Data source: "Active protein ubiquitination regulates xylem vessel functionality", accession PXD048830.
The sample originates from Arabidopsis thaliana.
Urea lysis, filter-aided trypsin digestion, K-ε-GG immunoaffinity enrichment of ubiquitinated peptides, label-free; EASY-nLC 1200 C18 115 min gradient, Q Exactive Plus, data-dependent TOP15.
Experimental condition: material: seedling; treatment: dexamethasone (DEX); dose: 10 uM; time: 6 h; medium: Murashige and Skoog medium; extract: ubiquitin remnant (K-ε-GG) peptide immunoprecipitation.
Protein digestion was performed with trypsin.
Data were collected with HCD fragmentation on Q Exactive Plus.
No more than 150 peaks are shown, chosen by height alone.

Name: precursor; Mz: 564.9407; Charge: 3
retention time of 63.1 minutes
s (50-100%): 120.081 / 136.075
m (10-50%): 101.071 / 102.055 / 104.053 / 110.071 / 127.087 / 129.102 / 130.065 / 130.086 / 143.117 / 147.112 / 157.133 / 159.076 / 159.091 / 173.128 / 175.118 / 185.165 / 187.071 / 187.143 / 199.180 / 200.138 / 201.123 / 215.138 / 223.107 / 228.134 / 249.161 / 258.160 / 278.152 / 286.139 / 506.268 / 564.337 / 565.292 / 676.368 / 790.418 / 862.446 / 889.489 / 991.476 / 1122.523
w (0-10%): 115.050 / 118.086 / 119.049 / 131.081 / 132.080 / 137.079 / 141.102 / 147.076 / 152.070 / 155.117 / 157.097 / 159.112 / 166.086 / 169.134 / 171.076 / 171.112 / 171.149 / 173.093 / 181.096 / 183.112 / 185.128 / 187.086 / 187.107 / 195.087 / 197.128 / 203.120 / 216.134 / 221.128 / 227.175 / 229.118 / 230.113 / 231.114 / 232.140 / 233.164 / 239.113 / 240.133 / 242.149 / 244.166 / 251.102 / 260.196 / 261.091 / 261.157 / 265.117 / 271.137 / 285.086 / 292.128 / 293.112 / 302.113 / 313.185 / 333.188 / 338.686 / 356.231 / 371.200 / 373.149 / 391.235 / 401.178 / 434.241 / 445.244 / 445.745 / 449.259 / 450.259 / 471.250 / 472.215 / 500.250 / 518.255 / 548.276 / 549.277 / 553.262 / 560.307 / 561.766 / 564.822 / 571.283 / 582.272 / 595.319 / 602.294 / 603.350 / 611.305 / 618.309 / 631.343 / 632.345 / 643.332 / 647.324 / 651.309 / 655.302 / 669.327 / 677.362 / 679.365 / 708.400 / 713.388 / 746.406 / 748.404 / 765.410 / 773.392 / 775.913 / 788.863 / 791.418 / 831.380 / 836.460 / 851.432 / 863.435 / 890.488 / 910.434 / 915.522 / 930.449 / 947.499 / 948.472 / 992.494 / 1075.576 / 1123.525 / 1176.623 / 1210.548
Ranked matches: {"VWDAVMENK[+114.0429]DLMK": "confident, 99%"}
Modifications: a diglycine remnant of ubiquitin on K9
Chemical formula: C73H117N19O23S2
Precursor error: -0.5 ppm
Explained intensity: 22%
Bonds covered: 10 of 12
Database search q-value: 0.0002
Order not fixed by the main ion series: V1-D3
Identified fragments:
y1-H2O 129.10
y1 147.11
y8 1122.52
Imm-W 159.09
y1-NH3 130.09
Imm-M 104.05
a2 258.16
y7 991.48
Imm-E 102.06
y6 862.45
y4 506.27
y2 278.15
y8^2 561.77
y3 391.24
y8 iso1 1123.53
b3 401.18
b4 472.22
y5 748.40
b5 571.28
y8-NH3^2 553.26
b7 831.38
y12-NH3^2 788.86
y9-H2O^2 602.29
y9^2 611.31